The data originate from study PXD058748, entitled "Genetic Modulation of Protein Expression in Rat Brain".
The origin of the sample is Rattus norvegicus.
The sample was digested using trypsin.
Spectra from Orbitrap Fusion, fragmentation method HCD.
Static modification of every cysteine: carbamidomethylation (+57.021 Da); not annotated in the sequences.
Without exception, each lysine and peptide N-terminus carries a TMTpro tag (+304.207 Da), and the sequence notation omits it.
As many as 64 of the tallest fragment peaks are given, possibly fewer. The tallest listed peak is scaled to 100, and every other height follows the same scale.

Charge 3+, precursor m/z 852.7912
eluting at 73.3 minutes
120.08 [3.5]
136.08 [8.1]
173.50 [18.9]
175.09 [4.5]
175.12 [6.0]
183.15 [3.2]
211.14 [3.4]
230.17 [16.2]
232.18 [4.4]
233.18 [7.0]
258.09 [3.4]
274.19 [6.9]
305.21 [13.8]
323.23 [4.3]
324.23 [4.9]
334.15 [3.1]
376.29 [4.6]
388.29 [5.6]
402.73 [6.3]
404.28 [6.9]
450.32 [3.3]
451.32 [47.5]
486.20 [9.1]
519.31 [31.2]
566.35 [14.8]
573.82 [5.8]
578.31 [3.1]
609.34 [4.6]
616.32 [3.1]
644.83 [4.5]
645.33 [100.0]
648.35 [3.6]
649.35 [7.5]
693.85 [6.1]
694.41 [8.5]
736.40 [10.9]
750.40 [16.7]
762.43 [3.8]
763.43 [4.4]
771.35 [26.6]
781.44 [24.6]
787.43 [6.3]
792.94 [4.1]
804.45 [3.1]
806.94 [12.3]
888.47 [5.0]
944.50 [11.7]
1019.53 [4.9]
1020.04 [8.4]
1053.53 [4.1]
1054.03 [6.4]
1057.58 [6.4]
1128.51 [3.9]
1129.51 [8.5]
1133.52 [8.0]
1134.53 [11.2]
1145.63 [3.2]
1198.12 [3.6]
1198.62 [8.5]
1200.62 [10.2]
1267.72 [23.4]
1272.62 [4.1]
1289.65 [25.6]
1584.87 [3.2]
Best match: VDERPCIDPLLYSQDK [almost certain]
Molecular formula: C100[13C]14H184N24[15N]4O35S; Precursor mass error: -1.3 ppm; Explained intensity: 67%; Backbone bonds with an ion: 12 of 15; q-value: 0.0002
Peak labels: immonium Y 136.08, internal PL-CO 183.15, internal PL 211.14, internal PC 258.09, whole tag 305.21, internal PLL 324.23, a1 376.29, b4++ 402.73, b1 404.28, y1 451.32, internal PCID 486.20, b2 519.31, y2 566.35, b8++ 645.33, b3 648.35, b9++ 693.85, y3 694.41, b10++ 750.40, y4-H2O 763.43, y4 781.44, b4-NH3 787.43, b4 804.45, b11++ 806.94, b12++ 888.47, y5 944.50, y14++ 1019.53, y14++ isotope 1020.04, b15++ 1053.53, b15++ isotope 1054.03, y6 1057.58, y8 1267.72, b8-NH3 1272.62, b8 1289.65